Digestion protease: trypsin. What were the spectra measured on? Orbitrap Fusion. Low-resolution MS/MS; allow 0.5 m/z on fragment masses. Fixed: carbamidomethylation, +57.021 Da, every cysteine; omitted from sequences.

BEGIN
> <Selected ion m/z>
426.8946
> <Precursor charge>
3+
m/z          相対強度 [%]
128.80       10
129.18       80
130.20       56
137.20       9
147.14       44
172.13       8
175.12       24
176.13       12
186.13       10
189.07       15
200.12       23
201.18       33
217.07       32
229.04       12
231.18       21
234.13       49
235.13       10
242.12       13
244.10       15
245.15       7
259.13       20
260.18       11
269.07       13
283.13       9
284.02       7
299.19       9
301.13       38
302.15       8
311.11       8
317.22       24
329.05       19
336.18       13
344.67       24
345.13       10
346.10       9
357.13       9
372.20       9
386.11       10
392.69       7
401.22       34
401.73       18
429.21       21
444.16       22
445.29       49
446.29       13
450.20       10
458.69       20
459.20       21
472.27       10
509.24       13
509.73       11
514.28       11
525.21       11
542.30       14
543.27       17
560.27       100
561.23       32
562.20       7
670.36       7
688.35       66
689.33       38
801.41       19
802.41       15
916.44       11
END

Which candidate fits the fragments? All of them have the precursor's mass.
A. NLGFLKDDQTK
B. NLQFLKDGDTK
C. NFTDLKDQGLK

C, sequence NFTDLKDQGLK. Matched b and y ion counts: 2 for A, 3 for B and 13 for C.

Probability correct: 99%
Fragment assignments:
147.14,y1 +K
260.18,y2 +L
317.22,y3 +G
445.29,y4 +Q
560.27,y5 +D
688.35,y6 +K
344.67,y6^2
801.41,y7 +L
401.22,y7^2
916.44,y8 +D
459.20,y8^2
509.24,y9^2 +T
129.18,y1-H2O
299.19,y3-H2O
542.30,y5-H2O
543.27,y5-NH3
670.36,y6-H2O
244.10,b2-H2O
234.13,a2
446.29,y4 isotope
561.23,y5 isotope
689.33,y6 isotope